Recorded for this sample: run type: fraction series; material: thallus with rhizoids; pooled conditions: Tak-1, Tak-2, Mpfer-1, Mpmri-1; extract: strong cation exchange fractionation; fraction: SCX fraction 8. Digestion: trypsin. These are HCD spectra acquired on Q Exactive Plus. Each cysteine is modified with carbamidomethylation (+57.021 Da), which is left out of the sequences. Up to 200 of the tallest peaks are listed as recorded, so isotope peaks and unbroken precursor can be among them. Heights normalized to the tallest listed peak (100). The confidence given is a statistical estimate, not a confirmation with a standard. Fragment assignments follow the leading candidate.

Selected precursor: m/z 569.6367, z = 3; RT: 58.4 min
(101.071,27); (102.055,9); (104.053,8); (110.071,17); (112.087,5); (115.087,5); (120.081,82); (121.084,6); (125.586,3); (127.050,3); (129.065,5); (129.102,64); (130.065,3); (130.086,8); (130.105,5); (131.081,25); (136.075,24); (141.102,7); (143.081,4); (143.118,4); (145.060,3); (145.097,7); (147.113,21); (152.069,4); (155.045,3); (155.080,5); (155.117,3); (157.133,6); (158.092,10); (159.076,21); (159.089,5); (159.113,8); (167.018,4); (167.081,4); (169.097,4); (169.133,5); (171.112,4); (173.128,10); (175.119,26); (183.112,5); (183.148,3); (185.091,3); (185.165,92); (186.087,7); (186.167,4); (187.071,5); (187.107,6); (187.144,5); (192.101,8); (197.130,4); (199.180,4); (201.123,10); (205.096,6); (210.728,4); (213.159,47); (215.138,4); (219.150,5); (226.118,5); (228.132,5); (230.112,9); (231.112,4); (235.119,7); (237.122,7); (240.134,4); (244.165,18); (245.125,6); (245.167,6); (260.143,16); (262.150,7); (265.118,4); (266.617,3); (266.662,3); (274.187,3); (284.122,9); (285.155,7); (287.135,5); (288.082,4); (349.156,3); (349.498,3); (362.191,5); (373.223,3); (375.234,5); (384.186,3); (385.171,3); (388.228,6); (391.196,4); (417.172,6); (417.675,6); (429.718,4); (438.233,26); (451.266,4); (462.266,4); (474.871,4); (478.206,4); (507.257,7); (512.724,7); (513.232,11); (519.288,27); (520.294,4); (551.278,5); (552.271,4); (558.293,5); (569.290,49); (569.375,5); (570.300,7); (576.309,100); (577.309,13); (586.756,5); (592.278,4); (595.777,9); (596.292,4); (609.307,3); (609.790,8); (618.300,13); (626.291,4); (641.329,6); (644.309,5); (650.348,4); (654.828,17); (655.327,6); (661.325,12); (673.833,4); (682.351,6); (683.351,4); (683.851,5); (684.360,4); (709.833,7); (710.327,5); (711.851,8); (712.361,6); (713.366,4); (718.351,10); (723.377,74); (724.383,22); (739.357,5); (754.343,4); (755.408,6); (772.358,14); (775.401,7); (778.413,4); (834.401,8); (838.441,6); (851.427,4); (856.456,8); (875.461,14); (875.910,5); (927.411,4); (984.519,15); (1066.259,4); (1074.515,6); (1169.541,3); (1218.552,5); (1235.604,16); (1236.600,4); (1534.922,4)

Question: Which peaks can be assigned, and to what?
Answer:
175.119: y1 +R
262.150: y2 +S
375.234: y3 +I
462.266: y4 +S
519.288: y5 +G
576.309: y6 +G
723.377: y7 +F
362.191: y7 2+
851.427: y8 +Q
1235.604: y12
618.300: y12 2+
682.351: y13 2+ +K
213.159: b2 +VI
755.408: b7
856.456: b8 +T
984.519: b9 +Q
158.092: y1-NH3
245.125: y2-NH3
558.293: y6-H2O
834.401: y8-NH3
609.790: y12-NH3 2+
673.833: y13-NH3 2+
739.357: y14-NH3 2+
838.441: b8-H2O
185.165: a2
127.050: int(GS-H2O)
141.102: int(PA-CO)
145.060: int(GS)
159.076: int(AD-CO)
169.097: int(PA)
173.128: int(SI-CO)
183.112: int(SI-H2O)
187.071: int(AD)
201.123: int(SI)
205.096: int(FG)
230.112: int(TQ)
260.143: int(MK)
284.122: int(PAD)
373.223: int(IMK)
385.171: int(PADT)
513.232: int(PADTQ)
101.071: immonium Q
104.053: immonium M
112.087: immonium R-NH3
120.081: immonium F
121.084: immonium F M+1
186.167: a2 M+1
520.294: y5 M+1
577.309: y6 M+1
724.383: y7 M+1
1236.600: y12 M+1

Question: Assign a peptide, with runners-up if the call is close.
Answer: VIMKPADTQFGGSISR (0.99)

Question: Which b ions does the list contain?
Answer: b2, b7, b8 and b9.

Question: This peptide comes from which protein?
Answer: NAD(P)-binding domain-containing protein (AXG93_685s1050, A0A176WFE3), residues 694 to 709.

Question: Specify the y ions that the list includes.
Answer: y1, y2, y3, y4, y5, y6, y7, y8, y12 and y13.